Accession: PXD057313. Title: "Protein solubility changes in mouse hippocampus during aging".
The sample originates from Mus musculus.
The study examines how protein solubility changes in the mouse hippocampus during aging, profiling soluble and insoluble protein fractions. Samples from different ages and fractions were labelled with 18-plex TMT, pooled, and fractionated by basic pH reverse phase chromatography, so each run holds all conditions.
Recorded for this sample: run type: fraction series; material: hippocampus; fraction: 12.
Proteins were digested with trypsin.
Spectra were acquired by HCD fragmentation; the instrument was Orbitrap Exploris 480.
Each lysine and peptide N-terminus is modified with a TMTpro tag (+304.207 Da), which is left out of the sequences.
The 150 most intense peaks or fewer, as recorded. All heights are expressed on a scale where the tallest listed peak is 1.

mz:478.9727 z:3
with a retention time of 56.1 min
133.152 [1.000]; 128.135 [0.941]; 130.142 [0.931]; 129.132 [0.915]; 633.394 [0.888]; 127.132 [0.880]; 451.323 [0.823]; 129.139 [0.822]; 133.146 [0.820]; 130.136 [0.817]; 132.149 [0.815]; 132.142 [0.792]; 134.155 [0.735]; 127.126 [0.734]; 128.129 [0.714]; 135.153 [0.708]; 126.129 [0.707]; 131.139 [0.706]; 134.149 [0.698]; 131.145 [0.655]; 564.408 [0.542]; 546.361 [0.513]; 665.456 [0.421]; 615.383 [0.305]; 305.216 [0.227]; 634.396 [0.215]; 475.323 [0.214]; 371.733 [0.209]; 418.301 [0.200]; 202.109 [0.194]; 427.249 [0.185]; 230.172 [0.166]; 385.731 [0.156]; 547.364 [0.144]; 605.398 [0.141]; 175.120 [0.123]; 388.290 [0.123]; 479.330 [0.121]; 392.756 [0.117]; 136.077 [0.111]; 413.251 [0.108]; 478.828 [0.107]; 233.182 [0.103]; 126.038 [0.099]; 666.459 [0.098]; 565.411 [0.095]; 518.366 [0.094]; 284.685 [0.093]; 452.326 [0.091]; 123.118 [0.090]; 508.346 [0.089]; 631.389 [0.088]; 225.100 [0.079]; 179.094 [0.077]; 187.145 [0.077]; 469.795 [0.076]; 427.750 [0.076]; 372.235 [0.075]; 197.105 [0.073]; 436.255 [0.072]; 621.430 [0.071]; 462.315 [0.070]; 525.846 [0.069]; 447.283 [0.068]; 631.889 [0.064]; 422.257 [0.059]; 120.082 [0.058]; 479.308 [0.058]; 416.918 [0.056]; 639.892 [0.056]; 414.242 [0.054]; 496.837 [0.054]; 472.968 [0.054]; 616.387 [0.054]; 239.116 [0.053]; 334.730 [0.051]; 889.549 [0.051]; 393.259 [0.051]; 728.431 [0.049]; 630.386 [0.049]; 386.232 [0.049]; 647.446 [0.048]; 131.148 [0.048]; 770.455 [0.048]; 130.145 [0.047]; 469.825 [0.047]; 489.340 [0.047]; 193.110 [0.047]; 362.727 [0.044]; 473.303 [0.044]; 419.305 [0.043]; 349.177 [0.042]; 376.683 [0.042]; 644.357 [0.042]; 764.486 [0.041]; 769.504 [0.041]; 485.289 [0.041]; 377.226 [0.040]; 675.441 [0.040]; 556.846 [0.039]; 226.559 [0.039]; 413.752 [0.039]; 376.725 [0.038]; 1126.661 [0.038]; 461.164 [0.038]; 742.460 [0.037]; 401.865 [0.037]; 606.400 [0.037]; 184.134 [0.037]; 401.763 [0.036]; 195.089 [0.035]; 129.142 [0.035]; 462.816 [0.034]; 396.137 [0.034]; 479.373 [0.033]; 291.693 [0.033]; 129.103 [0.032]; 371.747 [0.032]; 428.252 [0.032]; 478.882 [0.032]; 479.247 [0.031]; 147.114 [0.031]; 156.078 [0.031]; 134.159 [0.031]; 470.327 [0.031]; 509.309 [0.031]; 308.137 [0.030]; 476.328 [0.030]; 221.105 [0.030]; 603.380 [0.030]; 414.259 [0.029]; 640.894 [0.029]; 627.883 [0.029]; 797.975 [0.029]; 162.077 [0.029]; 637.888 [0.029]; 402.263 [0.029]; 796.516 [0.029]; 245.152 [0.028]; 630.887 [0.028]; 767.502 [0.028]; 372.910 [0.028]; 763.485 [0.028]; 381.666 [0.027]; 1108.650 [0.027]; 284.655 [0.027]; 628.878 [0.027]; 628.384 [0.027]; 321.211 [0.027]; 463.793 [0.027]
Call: LGASHTLK (firm, 99%)
Modified residues: only the fixed ones
Chemical formula: C52[13C]14H113N13[15N]4O17
Theoretical neutral mass: 1433.8851 Da
Explained intensity: 82%
Protein match: Leukocyte elastase inhibitor B (Serpinb1b, Q8VHP7)
Ion assignments: 451.32 -> y1 | 564.41 -> y2 | 665.46 -> y3 | 401.76 -> y4²⁺ | 889.55 -> y5 | 509.31 -> y7²⁺ | 418.30 -> b1 | 475.32 -> b2 | 546.36 -> b3 | 633.39 -> b4 | 770.46 -> b5 | 385.73 -> b5²⁺ | 436.26 -> b6²⁺ | 647.45 -> y3-H2O | 392.76 -> y4-H2O²⁺ | 615.38 -> b4-H2O | 376.73 -> b5-H2O²⁺ | 427.25 -> b6-H2O²⁺ | 518.37 -> a3 | 605.40 -> a4 | 742.46 -> a5 | 472.97 -> precursor-H2O³⁺ | 197.11 -> int(SH-CO) | 221.11 -> int(HT-H2O) | 225.10 -> int(SH) | 239.12 -> int(HT) | 305.22 -> cleaved tag | 126.13 -> tag reporter | 127.13 -> tag reporter | 127.13 -> tag reporter | 128.13 -> tag reporter | 128.14 -> tag reporter | 129.13 -> tag reporter | 129.14 -> tag reporter | 129.14 -> tag reporter | 130.14 -> tag reporter | 130.14 -> tag reporter | 130.15 -> tag reporter | 131.14 -> tag reporter | 131.15 -> tag reporter | 131.15 -> tag reporter | 132.14 -> tag reporter | 132.15 -> tag reporter | 133.15 -> tag reporter | 133.15 -> tag reporter | 134.15 -> tag reporter | 134.16 -> tag reporter | 134.16 -> tag reporter | 135.15 -> tag reporter | 386.23 -> b5²⁺ 13C | 393.26 -> y4-H2O²⁺ 13C | 402.26 -> y4²⁺ 13C | 419.31 -> b1 13C | 427.75 -> b6-H2O²⁺ 13C | 428.25 -> b6-H2O²⁺ 13C2 | 452.33 -> y1 13C | 473.30 -> precursor-H2O³⁺ 13C | 476.33 -> b2 13C | 547.36 -> b3 13C | 565.41 -> y2 13C | 606.40 -> a4 13C | 616.39 -> b4-H2O 13C | 634.40 -> b4 13C | 666.46 -> y3 13C